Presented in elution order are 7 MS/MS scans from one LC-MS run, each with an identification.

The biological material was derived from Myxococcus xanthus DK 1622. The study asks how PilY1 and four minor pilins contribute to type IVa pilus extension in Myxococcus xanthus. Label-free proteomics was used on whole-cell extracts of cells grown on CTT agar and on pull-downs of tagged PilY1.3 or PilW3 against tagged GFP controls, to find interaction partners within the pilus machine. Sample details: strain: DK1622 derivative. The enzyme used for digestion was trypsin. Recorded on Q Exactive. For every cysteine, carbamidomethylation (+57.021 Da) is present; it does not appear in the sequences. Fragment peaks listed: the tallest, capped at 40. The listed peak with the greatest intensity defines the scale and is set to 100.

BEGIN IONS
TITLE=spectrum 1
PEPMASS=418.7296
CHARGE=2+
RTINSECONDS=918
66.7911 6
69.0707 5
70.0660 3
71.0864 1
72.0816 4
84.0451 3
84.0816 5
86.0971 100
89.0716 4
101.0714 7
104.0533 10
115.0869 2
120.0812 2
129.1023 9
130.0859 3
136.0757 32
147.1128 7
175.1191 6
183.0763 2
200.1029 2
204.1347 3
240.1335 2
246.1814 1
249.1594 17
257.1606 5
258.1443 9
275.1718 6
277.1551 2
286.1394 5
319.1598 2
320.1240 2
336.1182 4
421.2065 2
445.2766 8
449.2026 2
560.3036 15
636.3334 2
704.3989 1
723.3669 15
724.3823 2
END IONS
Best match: IYDGLQK
Confidence in the match: high
Mods: none
Monoisotopic mass: 835.4440 Da
Precursor neutral mass: 835.445 Da
What each peak is: 147.1128 y(1), 275.1718 y(2), 445.2766 y(4), 560.3036 y(5), 723.3669 y(6), 277.1551 b(2), 449.2026 b(4), 129.1023 y(1)-H2O, 130.0859 y(1)-NH3, 257.1606 y(2)-H2O, 258.1443 y(2)-NH3, 249.1594 a(2), 421.2065 a(4), 286.1394 internal-DGL, 336.1182 internal-YDG, 84.0451 Imm-Q-NH3, 84.0816 Imm-K-NH3, 86.0971 Imm-L/I, 101.0714 Imm-Q, 136.0757 Imm-Y

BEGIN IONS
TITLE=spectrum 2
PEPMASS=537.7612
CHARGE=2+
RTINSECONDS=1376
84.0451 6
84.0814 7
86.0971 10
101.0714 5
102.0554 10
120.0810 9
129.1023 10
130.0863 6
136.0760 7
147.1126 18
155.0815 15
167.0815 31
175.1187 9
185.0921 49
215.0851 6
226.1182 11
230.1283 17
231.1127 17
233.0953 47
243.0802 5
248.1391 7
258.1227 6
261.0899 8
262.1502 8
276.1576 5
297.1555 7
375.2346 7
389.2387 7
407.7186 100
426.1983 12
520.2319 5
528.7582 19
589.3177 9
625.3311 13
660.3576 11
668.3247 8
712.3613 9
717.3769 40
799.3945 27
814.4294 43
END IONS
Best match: EMPGAAELEK
Confidence in the match: high
Mods: none
Monoisotopic mass: 1073.5063 Da
Precursor neutral mass: 1073.508 Da
What each peak is: 147.1126 y(1), 276.1576 y(2), 389.2387 y(3), 589.3177 y(5), 660.3576 y(6), 717.3769 y(7), 814.4294 y(8), 407.7186 y(8)^2, 261.0899 b(2), 129.1023 y(1)-H2O, 130.0863 y(1)-NH3, 243.0802 b(2)-H2O, 102.0554 a(1), 233.0953 a(2), 528.7582 precursor-H2O^2, 155.0815 internal-PG, 226.1182 internal-PGA, 297.1555 internal-PGAA, 426.1983 internal-PGAAE, 84.0451 Imm-E-H2O, 84.0814 Imm-K-NH3, 86.0971 Imm-L/I
Apparently also in the isolation window: QFSSSYLSR (2+), giving 175.1187 y(1), 262.1502 y(2), 375.2346 y(3), 625.3311 y(5), 712.3613 y(6), 799.3945 y(7)

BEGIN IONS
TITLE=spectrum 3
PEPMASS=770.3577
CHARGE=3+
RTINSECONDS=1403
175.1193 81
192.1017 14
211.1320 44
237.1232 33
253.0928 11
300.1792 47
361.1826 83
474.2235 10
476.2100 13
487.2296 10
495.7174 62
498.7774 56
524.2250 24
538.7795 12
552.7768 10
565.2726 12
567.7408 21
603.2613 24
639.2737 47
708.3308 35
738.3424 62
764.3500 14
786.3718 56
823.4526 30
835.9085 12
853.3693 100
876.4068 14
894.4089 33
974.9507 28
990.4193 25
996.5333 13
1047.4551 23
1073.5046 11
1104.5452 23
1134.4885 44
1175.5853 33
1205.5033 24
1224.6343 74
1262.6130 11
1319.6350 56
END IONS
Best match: YTSGRPMTPLASGHDVYDADR
Confidence in the match: high
Mods: none
Monoisotopic mass: 2308.0542 Da
Precursor neutral mass: 2308.051 Da
What each peak is: 175.1193 y(1), 361.1826 y(3), 476.2100 y(4), 639.2737 y(5), 738.3424 y(6), 853.3693 y(7), 990.4193 y(8), 495.7174 y(8)^2, 1047.4551 y(9), 524.2250 y(9)^2, 1134.4885 y(10), 567.7408 y(10)^2, 1205.5033 y(11), 603.2613 y(11)^2, 708.3308 y(13)^2, 1073.5046 y(20)^2, 565.2726 b(5), 894.4089 b(8), 1104.5452 b(10), 552.7768 b(10)^2, 1175.5853 b(11), 1262.6130 b(12), 1319.6350 b(13), 786.3718 b(15)^2, 835.9085 b(16)^2, 974.9507 b(18)^2, 876.4068 b(8)-H2O, 487.2296 b(9)-H2O^2, 237.1232 a(2), 764.3500 precursor-H2O^3, 253.0928 internal-HD

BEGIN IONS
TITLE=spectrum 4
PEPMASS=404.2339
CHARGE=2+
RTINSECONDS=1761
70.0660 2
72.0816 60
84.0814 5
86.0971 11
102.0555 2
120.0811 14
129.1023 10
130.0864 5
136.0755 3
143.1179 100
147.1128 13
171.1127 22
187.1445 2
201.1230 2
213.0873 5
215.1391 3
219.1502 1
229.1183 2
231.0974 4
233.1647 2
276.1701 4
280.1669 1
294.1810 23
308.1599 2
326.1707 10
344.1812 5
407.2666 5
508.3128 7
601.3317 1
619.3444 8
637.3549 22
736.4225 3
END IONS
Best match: AVETLFK
Confidence in the match: high
Mods: none
Monoisotopic mass: 806.4538 Da
Precursor neutral mass: 806.453 Da
What each peak is: 147.1128 y(1), 294.1810 y(2), 407.2666 y(3), 508.3128 y(4), 637.3549 y(5), 736.4225 y(6), 171.1127 b(2), 129.1023 y(1)-H2O, 130.0864 y(1)-NH3, 276.1701 y(2)-H2O, 619.3444 y(5)-H2O, 143.1179 a(2), 187.1445 internal-TL-CO, 201.1230 internal-VE-CO, 213.0873 internal-ET-H2O, 215.1391 internal-TL, 229.1183 internal-VE, 231.0974 internal-ET, 326.1707 internal-ETL-H2O, 344.1812 internal-ETL, 72.0816 Imm-V, 84.0814 Imm-K-NH3, 86.0971 Imm-L/I, 102.0555 Imm-E, 120.0811 Imm-F

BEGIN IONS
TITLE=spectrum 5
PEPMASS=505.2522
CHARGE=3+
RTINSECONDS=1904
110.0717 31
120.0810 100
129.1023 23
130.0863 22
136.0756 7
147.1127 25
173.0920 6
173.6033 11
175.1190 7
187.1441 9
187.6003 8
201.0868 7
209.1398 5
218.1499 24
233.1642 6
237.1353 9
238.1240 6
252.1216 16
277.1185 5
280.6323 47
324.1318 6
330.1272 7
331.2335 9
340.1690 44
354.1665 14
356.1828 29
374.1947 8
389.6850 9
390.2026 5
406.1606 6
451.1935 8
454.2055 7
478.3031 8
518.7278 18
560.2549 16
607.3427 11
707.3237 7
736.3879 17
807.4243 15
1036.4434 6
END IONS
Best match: HVHEGFAEEFLAK
Confidence in the match: high
Mods: none
Monoisotopic mass: 1512.7361 Da
Precursor neutral mass: 1512.735 Da
What each peak is: 147.1127 y(1), 218.1499 y(2), 331.2335 y(3), 478.3031 y(4), 607.3427 y(5), 736.3879 y(6), 807.4243 y(7), 237.1353 b(2), 374.1947 b(3), 187.6003 b(3)^2, 252.1216 b(4)^2, 560.2549 b(5), 280.6323 b(5)^2, 707.3237 b(6), 354.1665 b(6)^2, 389.6850 b(7)^2, 454.2055 b(8)^2, 1036.4434 b(9), 518.7278 b(9)^2, 129.1023 y(1)-H2O, 130.0863 y(1)-NH3, 356.1828 b(3)-H2O, 209.1398 a(2), 173.0920 internal-AE-CO, 201.0868 internal-AE, 277.1185 internal-EF, 324.1318 internal-HEG, 330.1272 internal-AEE, 390.2026 internal-EFL, 406.1606 internal-EEF, 110.0717 Imm-H, 120.0810 Imm-F

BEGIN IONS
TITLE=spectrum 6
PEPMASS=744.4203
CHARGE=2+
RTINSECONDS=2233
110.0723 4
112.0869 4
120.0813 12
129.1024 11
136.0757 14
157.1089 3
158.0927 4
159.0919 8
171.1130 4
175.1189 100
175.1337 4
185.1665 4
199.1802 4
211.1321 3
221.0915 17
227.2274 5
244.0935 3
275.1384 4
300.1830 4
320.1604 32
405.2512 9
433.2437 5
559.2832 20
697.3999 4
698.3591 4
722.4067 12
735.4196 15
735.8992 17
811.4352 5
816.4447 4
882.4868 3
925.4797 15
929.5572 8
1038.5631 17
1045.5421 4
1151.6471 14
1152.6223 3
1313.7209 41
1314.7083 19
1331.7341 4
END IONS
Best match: YGVILNLRPTADR
Confidence in the match: fairly high
Mods: none
Monoisotopic mass: 1486.8256 Da
Precursor neutral mass: 1486.826 Da
What each peak is: 175.1189 y(1), 559.2832 y(5), 221.0915 b(2), 320.1604 b(3), 433.2437 b(4), 929.5572 b(8), 1313.7209 b(12), 157.1089 y(1)-H2O, 158.0927 y(1)-NH3, 698.3591 y(6)-NH3, 811.4352 y(7)-NH3, 925.4797 y(8)-NH3, 1038.5631 y(9)-NH3, 1151.6471 y(10)-NH3, 405.2512 a(4), 735.4196 precursor-H2O^2, 735.8992 precursor-NH3^2, 112.0869 Imm-R-NH3, 136.0757 Imm-Y

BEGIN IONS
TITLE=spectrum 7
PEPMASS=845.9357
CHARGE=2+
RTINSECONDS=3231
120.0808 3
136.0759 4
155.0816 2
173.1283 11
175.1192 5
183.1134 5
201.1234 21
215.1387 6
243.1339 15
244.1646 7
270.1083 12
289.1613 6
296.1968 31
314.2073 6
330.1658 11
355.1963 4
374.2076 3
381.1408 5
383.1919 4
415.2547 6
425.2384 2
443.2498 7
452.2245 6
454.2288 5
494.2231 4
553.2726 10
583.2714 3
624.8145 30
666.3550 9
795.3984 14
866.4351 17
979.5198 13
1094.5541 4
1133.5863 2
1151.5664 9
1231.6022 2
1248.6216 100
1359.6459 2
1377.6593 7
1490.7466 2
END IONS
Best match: LSLEPGDLAELTYGGR
Confidence in the match: high
Mods: none
Monoisotopic mass: 1689.8574 Da
Precursor neutral mass: 1689.857 Da
What each peak is: 175.1192 y(1), 289.1613 y(3), 452.2245 y(4), 553.2726 y(5), 666.3550 y(6), 795.3984 y(7), 866.4351 y(8), 979.5198 y(9), 1094.5541 y(10), 1151.5664 y(11), 1248.6216 y(12), 624.8145 y(12)^2, 1377.6593 y(13), 1490.7466 y(14), 201.1234 b(2), 314.2073 b(3), 443.2498 b(4), 1231.6022 y(12)-NH3, 1359.6459 y(13)-H2O, 183.1134 b(2)-H2O, 296.1968 b(3)-H2O, 425.2384 b(4)-H2O, 173.1283 a(2), 415.2547 a(4), 155.0816 internal-PG, 215.1387 internal-LT, 243.1339 internal-LE, 270.1083 internal-PGD, 330.1658 internal-SLE, 383.1919 internal-PGDL, 454.2288 internal-PGDLA, 583.2714 internal-PGDLAE, 136.0759 Imm-Y